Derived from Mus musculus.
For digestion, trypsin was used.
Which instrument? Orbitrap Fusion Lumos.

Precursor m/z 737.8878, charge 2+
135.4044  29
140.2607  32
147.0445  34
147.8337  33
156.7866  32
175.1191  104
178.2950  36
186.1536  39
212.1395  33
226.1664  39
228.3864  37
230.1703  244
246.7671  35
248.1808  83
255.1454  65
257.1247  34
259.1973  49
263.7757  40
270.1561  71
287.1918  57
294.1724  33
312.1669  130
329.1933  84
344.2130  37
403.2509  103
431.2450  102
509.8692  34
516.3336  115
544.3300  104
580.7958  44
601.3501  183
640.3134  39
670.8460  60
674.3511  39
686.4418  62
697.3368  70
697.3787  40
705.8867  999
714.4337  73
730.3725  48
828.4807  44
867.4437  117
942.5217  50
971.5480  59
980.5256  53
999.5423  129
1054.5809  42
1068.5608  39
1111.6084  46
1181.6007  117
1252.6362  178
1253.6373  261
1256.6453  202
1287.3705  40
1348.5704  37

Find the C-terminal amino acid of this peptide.
Arginine, R.

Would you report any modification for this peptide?
Yes: a TMT 6/10/11-plex tag on the N-terminus and oxidation on M12.

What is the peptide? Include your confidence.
{"(+229.16)-GGSLGLGGGGGM(+15.99)GPR": 0.99}

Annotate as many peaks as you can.
175.1191 is y1 | 329.1933 is y3 | 287.1918 is b1 | 344.2130 is b2 | 431.2450 is b3 | 544.3300 is b4 | 601.3501 is b5 | 714.4337 is b6 | 828.4807 is b8 | 942.5217 is b10 | 999.5423 is b11 | 255.1454 is y2-NH3 | 312.1669 is y3-NH3 | 640.3134 is y8-CH4SO | 697.3368 is y9-CH4SO | 867.4437 is y11-CH4SO | 980.5256 is y12-CH4SO | 259.1973 is a1 | 403.2509 is a3 | 516.3336 is a4 | 686.4418 is a6 | 971.5480 is a11 | 705.8867 is precursor-CH4SO(2+) | 230.1703 is tag ion

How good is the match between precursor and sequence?
The calculated value is m/z 737.8853, and the resulting error is +3.4 ppm.